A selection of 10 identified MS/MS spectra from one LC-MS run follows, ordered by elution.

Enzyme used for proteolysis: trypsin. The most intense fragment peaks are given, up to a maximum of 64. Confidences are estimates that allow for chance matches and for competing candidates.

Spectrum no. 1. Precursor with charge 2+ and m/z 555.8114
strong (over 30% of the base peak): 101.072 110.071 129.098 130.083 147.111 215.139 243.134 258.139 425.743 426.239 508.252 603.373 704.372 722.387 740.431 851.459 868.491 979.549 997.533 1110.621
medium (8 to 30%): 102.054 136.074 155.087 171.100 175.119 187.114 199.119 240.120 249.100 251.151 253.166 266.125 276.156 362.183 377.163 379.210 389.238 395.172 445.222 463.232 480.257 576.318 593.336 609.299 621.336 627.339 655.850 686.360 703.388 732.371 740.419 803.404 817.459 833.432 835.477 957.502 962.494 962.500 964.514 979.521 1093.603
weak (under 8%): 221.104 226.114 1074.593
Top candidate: IEQHLTLEK
Posterior probability: 99%
Modified residues: none; Share of listed intensity explained: 64%
Fragment matches: 101.072 (imm Q) | 102.054 (imm E) | 110.071 (imm H) | 147.111 (y1+) | 215.139 (a2+) | 243.134 (b2+) | 251.151 (int HL) | 266.125 (int QH) | 276.156 (y2+) | 379.210 (int QHL) | 389.238 (y3+) | 425.743 (y7-H2O++) | 426.239 (y7-NH3++) | 480.257 (a4+) | 508.252 (b4+) | 603.373 (y5+) | 621.336 (b5+) | 704.372 (b6-H2O+) | 722.387 (b6+) | 740.431 (y6+) | 817.459 (b7-H2O+) | 835.477 (b7+) | 851.459 (y7-NH3+) | 868.491 (y7+) | 964.514 (b8+) | 979.521 (y8-H2O+) | 997.533 (y8+) | 1110.621 (precursor+)

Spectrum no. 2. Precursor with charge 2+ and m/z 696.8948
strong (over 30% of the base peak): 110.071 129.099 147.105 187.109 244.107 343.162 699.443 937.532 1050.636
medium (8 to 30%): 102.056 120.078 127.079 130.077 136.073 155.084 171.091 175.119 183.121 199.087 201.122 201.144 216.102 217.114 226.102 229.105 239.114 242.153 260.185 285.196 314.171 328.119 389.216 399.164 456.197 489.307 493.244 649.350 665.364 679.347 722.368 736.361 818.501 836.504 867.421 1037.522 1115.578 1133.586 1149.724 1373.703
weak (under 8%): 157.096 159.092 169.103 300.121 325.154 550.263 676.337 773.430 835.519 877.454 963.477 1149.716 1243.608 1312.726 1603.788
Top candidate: NEVITHPIAGTIK
Posterior probability: 99%
Modified residues: none; Share of listed intensity explained: 31%
Fragment matches: 102.056 (imm E) | 110.071 (imm H) | 242.153 (int IAG) | 325.154 (b3-H2O+) | 343.162 (b3+) | 489.307 (y5+) | 676.337 (b6-H2O+) | 699.443 (y7+) | 818.501 (y8-H2O+) | 836.504 (y8+) | 937.532 (y9+) | 1050.636 (y10+) | 1115.578 (b11-H2O+) | 1133.586 (b11+) | 1149.716 (y11+)

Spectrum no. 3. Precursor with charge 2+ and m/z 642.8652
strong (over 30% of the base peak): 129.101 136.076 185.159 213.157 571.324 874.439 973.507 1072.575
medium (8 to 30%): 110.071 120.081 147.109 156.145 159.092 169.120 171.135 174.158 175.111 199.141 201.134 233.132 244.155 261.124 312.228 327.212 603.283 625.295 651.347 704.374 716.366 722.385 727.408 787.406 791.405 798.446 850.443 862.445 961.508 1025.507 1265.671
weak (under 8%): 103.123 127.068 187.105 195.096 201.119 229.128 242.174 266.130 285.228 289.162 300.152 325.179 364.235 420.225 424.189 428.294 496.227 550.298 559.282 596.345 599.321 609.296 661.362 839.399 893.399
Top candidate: LVVVSAINAENR
Posterior probability: 99%
Modified residues: none; Share of listed intensity explained: 33%
Fragment matches: 213.157 (b2+) | 289.162 (y2+) | 312.228 (b3+) | 603.283 (y5+) | 716.366 (y6+) | 787.406 (y7+) | 874.439 (y8+) | 973.507 (y9+) | 1072.575 (y10+)

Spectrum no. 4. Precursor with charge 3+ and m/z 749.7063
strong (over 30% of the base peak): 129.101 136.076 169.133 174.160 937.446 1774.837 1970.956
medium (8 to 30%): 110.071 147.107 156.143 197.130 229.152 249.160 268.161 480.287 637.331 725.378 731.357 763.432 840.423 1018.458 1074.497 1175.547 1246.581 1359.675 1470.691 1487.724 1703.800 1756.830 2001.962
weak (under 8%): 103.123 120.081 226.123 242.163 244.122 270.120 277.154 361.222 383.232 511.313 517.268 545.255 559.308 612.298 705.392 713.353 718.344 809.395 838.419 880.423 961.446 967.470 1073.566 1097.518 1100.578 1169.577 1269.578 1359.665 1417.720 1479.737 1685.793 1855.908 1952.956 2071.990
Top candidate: LYPVASEQLATHGQDFESVR
Posterior probability: 99%
Modified residues: none; Share of listed intensity explained: 60%
Fragment matches: 110.071 (imm H) | 120.081 (imm F) | 136.076 (imm Y) | 169.133 (int PV-CO) | 197.130 (int PV) | 249.160 (a2+) | 277.154 (b2+) | 361.222 (y3+) | 612.298 (int PVASEQ) | 637.331 (y5+) | 880.423 (y7+) | 937.446 (y8+) | 1074.497 (y9+) | 1175.547 (y10+) | 1246.581 (y11+) | 1359.665 (y12+) | 1470.691 (y13-NH3+) | 1487.724 (y13+) | 1685.793 (y15-H2O+) | 1703.800 (y15+) | 1756.830 (y16-H2O+) | 1774.837 (y16+) | 1855.908 (y17-H2O+) | 1952.956 (y18-H2O+) | 1970.956 (y18+)

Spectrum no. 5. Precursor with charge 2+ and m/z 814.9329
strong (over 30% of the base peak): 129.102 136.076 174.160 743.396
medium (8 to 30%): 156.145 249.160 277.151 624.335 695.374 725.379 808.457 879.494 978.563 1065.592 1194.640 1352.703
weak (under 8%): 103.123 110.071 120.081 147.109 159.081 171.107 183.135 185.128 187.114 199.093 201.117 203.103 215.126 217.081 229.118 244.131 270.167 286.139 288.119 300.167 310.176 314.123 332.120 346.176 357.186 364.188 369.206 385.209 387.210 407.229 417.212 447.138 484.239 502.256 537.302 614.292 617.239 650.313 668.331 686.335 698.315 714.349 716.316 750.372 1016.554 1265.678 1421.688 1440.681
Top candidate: YLSAESVAIASNIYK
Posterior probability: 99%
Modified residues: none; Share of listed intensity explained: 45%
Fragment matches: 129.102 (y1-H2O+) | 136.076 (imm Y) | 249.160 (a2+) | 277.151 (b2+) | 288.119 (int SAE) | 310.176 (y2+) | 346.176 (b3-H2O+) | 364.188 (b3+) | 417.212 (b4-H2O+) | 537.302 (y4+) | 624.335 (y5+) | 695.374 (y6+) | 750.372 (b7+) | 808.457 (y7+) | 879.494 (y8+) | 978.563 (y9+) | 1065.592 (y10+) | 1194.640 (y11+) | 1265.678 (y12+) | 1352.703 (y13+)

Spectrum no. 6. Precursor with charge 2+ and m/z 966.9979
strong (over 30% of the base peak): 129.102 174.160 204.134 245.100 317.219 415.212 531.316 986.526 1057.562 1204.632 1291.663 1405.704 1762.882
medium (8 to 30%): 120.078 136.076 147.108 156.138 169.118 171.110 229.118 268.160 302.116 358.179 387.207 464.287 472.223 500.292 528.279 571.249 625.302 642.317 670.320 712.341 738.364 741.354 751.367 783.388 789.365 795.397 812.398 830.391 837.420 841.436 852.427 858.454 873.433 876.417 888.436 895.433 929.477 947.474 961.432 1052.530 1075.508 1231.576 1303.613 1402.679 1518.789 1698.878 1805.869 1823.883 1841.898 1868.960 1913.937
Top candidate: LGPM(+15.99)LNSFAGANNVDVIGK
Posterior probability: 99%
Modified residues: oxidation on M4; Share of listed intensity explained: 63%
Fragment matches: 129.102 (y1-H2O+) | 171.110 (b2+) | 204.134 (y2+) | 302.116 (int GPM(+15.99)) | 317.219 (y3+) | 358.179 (int PM(+15.99)L) | 464.287 (b5-CH4SO+) | 472.223 (int PM(+15.99)LN) | 500.292 (a5+) | 528.279 (b5+) | 531.316 (y5+) | 625.302 (b6-NH3+) | 712.341 (b7-NH3+) | 841.436 (y8-NH3+) | 858.454 (y8+) | 873.433 (y17-NH3++) | 876.417 (b8+) | 947.474 (b9+) | 986.526 (y10+) | 1057.562 (y11+) | 1075.508 (b11+) | 1204.632 (y12+) | 1291.663 (y13+) | 1303.613 (b13+) | 1402.679 (b14+) | 1405.704 (y14+) | 1518.789 (y15+) | 1698.878 (y17-CH4SO+) | 1762.882 (y17+)

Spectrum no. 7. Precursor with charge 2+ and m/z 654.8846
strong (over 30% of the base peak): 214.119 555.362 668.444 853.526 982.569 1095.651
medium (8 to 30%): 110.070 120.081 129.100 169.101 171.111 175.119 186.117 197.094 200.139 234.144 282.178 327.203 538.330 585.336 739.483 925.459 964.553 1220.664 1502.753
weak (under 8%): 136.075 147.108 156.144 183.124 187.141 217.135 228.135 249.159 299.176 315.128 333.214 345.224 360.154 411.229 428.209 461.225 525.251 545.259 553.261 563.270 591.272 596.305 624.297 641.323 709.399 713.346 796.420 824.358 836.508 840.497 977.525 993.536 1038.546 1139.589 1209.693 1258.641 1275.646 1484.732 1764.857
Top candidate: VNLENAIPIAVR
Posterior probability: 99%
Modified residues: none; Share of listed intensity explained: 64%
Fragment matches: 171.111 (int AV) | 175.119 (y1+) | 197.094 (b2-NH3+) | 200.139 (int NL-CO) | 214.119 (b2+) | 228.135 (int NL) | 315.128 (int ENA) | 327.203 (b3+) | 345.224 (y3+) | 538.330 (y5-NH3+) | 553.261 (b5-NH3+) | 555.362 (y5+) | 624.297 (b6-NH3+) | 641.323 (b6+) | 668.444 (y6+) | 739.483 (y7+) | 853.526 (y8+) | 964.553 (b9+) | 982.569 (y9+) | 1095.651 (y10+) | 1209.693 (y11+)
Probable second peptide in the scan: TPFDPEHTIESTFQVSK (3+, m/z 654.99): 234.144 (y2+) | 333.214 (y3+) | 796.420 (y7+) | 824.358 (b7+) | 925.459 (y8+) | 1038.546 (y9+) | 1139.589 (y10+) | 1502.753 (y13+)

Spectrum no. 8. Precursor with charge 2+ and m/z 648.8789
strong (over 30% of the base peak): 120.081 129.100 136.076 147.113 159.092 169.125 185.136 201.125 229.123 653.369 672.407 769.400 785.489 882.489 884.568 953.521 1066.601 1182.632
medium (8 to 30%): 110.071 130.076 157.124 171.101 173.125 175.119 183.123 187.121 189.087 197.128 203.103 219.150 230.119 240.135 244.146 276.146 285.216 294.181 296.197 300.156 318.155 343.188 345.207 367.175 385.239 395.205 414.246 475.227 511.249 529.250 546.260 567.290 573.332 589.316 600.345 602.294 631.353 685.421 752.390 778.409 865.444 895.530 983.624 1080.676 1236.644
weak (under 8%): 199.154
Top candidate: TDPVVIVAIVDR
Posterior probability: 90%
Modified residues: none; Share of listed intensity explained: 10%
Fragment matches: 175.119 (y1+) | 189.087 (a2+) | 573.332 (y5+) | 672.407 (y6+) | 785.489 (y7+) | 983.624 (y9+) | 1080.676 (y10+)

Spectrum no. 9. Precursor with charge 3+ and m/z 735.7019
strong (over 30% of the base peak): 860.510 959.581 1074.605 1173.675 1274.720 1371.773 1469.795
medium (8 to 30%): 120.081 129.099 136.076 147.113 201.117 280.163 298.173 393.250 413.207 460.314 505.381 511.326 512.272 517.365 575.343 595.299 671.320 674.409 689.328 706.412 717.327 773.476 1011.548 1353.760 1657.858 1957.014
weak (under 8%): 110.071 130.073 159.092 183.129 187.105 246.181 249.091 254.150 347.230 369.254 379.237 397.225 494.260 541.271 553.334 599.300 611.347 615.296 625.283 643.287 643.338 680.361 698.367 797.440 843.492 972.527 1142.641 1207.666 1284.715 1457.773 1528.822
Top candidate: TM(+15.99)ADLEASVEGLEHGITLFR
Posterior probability: 90%
Modified residues: oxidation on M2; Share of listed intensity explained: 8%
Fragment matches: 110.071 (imm H) | 120.081 (imm F) | 249.091 (b2+) | 706.412 (y6+) | 843.492 (y7+) | 972.527 (y8+) | 1142.641 (y10+) | 1457.773 (y13+) | 1528.822 (y14+) | 1657.858 (y15+) | 1957.014 (y18+)

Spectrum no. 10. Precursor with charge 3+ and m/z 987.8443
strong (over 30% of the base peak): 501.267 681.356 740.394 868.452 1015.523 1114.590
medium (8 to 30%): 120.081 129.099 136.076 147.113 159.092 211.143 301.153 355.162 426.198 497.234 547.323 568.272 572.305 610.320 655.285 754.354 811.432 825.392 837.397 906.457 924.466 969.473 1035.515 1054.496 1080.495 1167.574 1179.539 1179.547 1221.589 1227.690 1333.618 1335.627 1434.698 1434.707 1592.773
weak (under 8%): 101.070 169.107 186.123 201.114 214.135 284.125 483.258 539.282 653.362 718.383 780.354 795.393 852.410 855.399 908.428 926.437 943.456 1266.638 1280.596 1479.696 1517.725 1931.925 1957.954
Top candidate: AALPEGAAPQEWNVTAQLVFGAPAAPAGEK
Posterior probability: 99%
Modified residues: none; Share of listed intensity explained: 65%
Fragment matches: 101.070 (imm Q) | 120.081 (imm F) | 147.113 (y1+) | 159.092 (imm W) | 211.143 (int LP) | 284.125 (int PEG) | 301.153 (int TAQ) | 355.162 (int PQE) | 426.198 (int APQE) | 483.258 (y5-H2O+) | 501.267 (y5+) | 539.282 (b6+) | 572.305 (y6+) | 610.320 (b7+) | 653.362 (a8+) | 655.285 (int PQEWN) | 681.356 (b8+) | 740.394 (y8+) | 754.354 (int PQEWNV) | 811.432 (y9+) | 868.452 (y10+) | 1015.523 (y11+) | 1035.515 (b11+) | 1114.590 (y12+) | 1221.589 (b12+) | 1335.627 (b13+) | 1434.698 (b14+) | 1517.725 (b15-H2O+)